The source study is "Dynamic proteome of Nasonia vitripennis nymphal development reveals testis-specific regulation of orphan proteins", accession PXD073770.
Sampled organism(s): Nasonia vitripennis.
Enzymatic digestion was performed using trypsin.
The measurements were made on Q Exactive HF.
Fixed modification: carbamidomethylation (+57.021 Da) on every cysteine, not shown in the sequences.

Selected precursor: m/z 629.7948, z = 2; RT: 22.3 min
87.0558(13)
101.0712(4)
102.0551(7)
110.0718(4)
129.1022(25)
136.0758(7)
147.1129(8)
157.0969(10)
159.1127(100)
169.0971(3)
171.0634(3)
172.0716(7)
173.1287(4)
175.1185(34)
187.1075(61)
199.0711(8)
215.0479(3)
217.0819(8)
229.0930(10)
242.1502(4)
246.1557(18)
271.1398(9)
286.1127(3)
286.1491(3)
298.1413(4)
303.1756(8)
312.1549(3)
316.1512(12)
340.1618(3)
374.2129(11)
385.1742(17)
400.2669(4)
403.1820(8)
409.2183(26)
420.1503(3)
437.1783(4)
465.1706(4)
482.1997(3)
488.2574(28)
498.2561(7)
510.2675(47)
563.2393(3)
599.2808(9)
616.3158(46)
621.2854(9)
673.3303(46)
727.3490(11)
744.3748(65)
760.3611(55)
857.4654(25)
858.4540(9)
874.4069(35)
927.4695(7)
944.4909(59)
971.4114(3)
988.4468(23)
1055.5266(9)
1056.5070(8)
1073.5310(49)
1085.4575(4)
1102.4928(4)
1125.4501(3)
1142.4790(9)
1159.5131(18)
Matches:
#1 VGNNNSYTYAR [secure, 99%]
Molecular formula: C53H79N17O19; Error: +1.0 ppm; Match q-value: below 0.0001; Protein match: 1,4-alpha-glucan branching enzyme (100118463, A0A7M7H6I2); Position in protein: 549-559; Precursor neutral mass: 1257.575 Da; Residues whose order the peaks leave open: none
Fragment annotation:
Imm-N: 87.0558
a_2: 129.1022
Imm-Y: 136.0758
b_2: 157.0969
y_1: 175.1185
y_2: 246.1557
b_3: 271.1398
internal GNN: 286.1127
y_3: 409.2183
b_5-NH3: 482.1997
y_4: 510.2675
prec-NH3++: 621.2854
y_5: 673.3303
y_6: 760.3611
y_7: 874.4069
y_8-NH3: 971.4114
y_8: 988.4468
y_9-NH3: 1085.4575
y_9: 1102.4928
y_10-NH3: 1142.4790
y_10: 1159.5131
Likely interfering peptide: SVESLQQNAQR (2+, m/z 630.32): b_2 187.1075, y_2 303.1756, b_3 316.1512, y_3 374.2129, b_4 403.1820, y_4 488.2574, y_5 616.3158, y_6 744.3748, y_8 944.4909, y_9 1073.5310